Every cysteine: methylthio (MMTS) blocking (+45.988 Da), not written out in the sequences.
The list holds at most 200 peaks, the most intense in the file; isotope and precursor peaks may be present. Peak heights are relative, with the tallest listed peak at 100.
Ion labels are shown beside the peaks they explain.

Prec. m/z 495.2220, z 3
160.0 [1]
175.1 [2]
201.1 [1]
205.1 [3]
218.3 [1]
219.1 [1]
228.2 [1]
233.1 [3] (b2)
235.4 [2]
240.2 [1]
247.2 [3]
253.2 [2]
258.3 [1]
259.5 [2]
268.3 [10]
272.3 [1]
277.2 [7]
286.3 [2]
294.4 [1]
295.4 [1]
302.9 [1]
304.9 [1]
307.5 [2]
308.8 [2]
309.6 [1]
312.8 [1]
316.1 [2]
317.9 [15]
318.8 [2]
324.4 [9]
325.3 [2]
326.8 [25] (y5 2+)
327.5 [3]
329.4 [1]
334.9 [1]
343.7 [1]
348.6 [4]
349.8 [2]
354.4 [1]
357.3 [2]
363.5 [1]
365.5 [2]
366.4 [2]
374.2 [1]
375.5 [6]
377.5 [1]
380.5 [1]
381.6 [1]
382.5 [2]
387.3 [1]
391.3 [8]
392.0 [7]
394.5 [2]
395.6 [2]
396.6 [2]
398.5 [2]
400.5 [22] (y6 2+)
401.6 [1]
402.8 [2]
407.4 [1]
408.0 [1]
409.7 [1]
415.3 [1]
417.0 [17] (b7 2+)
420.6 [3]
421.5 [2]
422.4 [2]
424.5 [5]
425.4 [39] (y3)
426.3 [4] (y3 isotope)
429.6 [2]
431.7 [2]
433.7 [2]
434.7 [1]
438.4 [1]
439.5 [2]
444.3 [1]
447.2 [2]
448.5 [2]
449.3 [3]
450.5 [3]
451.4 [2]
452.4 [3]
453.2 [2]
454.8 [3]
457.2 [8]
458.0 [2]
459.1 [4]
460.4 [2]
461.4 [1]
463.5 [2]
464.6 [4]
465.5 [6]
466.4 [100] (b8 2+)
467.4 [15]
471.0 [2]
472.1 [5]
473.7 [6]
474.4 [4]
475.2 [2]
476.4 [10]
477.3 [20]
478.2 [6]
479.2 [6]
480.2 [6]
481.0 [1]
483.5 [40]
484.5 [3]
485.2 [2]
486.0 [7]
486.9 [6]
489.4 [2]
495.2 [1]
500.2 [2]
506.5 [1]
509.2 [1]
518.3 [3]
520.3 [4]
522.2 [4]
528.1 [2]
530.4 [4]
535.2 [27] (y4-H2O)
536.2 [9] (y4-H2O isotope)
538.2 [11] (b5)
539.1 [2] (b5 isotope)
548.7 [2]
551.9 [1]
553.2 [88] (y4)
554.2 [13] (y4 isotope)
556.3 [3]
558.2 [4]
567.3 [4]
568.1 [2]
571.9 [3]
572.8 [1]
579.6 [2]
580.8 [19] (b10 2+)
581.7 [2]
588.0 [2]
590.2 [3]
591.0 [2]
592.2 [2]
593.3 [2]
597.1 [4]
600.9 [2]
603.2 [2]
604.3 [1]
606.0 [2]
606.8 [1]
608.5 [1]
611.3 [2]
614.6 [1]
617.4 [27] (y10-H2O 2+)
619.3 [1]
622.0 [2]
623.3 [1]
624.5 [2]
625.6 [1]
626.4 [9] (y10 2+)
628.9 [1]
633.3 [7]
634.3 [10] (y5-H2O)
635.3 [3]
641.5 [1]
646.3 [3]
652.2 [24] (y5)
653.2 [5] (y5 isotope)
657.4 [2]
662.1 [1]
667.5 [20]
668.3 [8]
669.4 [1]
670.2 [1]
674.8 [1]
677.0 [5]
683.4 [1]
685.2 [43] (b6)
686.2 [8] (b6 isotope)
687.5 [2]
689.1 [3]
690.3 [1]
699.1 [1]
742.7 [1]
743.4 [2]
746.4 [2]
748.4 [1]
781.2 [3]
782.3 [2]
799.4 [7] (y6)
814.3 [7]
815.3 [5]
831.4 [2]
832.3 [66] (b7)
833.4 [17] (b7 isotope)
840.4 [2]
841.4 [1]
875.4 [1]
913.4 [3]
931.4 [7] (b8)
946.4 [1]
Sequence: MTAYAFFVQTCR
Match confidence: 99%
Mods: only the fixed ones
Molecular formula: C66H98N16O17S3
Mass error: -1.1 ppm
Matched intensity: 52%
Bond coverage: 7 of 11
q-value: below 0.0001
Source protein: HMG box domain-containing protein (BEMITA_LOCUS14075, A0A9P0ALQ2)

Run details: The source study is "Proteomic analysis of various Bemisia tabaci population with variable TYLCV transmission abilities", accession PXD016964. Material from Bemisia tabaci was analysed. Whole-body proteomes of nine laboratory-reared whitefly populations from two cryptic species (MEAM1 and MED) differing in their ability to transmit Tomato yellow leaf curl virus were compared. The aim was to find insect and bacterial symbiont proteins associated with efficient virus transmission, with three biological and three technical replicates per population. Experimental condition: material: whole adult insects; medium: cotton seedlings. The sample was digested using trypsin. MS used: LTQ Orbitrap Velos. Fragment masses are of low resolution, good to about 0.5 m/z.